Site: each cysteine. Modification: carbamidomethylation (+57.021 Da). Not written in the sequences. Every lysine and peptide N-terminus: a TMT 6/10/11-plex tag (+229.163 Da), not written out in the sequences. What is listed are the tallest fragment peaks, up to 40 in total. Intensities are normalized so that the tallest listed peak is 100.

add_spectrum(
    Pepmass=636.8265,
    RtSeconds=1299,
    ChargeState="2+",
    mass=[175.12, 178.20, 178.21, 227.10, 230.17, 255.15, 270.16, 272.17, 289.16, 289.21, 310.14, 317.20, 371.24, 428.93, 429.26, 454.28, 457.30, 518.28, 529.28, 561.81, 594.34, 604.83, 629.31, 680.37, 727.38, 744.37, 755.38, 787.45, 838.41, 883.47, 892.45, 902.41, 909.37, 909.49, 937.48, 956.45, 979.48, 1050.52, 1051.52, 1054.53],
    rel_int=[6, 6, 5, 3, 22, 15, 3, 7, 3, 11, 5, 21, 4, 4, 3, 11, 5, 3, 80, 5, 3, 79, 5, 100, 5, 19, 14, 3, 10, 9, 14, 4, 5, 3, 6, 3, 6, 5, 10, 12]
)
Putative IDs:
* SPDPEM[+15.9949]VPR	0.99
PTMs: oxidation on M6
Chemical formula: C51[13C]4H90N13[15N]O18S
Precursor mass error: +0.1 ppm
Share of listed intensity explained: 82%
Source protein: Protein transport protein Sec16A (Sec16a, E9QAT4)
Species: Mus musculus
Fragment matches: y6-CH4SO = 680.37, b3 = 529.28, precursor-CH4SO^2 = 604.83, cleaved tag = 230.17, b1 = 317.20, y6 = 744.37, y2-NH3 = 255.15, b5 = 755.38, y8-CH4SO = 892.45, a1 = 289.21, y4-CH4SO = 454.28, b6-CH4SO = 838.41, y2 = 272.17, b7-CH4SO = 937.48, y1 = 175.12, PDP internal = 310.14, a5 = 727.38, b6 = 902.41, y3 = 371.24, y8 = 956.45, y4 = 518.28

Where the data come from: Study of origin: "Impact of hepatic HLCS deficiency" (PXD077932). The sample was obtained from Mus musculus. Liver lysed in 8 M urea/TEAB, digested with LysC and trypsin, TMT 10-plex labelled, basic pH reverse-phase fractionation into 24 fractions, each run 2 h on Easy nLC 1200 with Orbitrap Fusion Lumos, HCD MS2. The protease here was trypsin. The fragmentation method was HCD, and the measurements were made on Orbitrap Fusion Lumos.